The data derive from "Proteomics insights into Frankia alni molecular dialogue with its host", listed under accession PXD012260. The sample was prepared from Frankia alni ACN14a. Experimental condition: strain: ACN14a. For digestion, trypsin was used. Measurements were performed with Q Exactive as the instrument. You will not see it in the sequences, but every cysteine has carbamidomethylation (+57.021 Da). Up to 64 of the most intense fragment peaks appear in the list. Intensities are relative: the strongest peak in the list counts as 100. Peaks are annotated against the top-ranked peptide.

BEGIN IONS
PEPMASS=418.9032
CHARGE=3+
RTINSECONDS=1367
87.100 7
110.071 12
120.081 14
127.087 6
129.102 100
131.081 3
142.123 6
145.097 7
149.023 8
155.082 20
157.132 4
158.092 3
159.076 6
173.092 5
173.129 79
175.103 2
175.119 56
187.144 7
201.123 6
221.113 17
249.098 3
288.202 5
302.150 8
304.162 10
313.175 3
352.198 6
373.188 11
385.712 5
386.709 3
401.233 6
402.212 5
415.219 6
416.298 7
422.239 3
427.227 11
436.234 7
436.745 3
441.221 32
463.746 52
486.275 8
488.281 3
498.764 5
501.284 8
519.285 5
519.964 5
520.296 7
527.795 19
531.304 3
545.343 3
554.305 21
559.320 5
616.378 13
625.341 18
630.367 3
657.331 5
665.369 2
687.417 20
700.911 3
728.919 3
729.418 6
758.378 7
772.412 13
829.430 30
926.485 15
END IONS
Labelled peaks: y1 +R 175.119 | y2 +E 304.162 | y3 +H 441.221 | y3++ 221.113 | y4 +L 554.305 | y5 +A 625.341 | y5++ 313.175 | y6 +F 772.412 | y6++ 386.709 | y7 +G 829.430 | y7++ 415.219 | y8 +P 926.485 | y8++ 463.746 | y9++ +K 527.795 | y9+++ 352.198 | b2 +SI 201.123 | b6 630.367 | y1-NH3 158.092 | y9-NH3++ 519.285 | a2 173.129 | int(PG-CO) 127.087 | int(PG) 155.082 | int(PGF) 302.150 | int(PGFA) 373.188 | int(PGFAL) 486.275 | imm. H 110.071 | imm. F 120.081
Hits: {"SIKPGFALHER": "99%"}
Mods: none
Elemental formula: C57H91N17O15
Backbone bonds with an ion: 9 of 10
Taxon: Frankia alni
Neutral mass: 1253.688 Da
Order taken from the database: S1-I2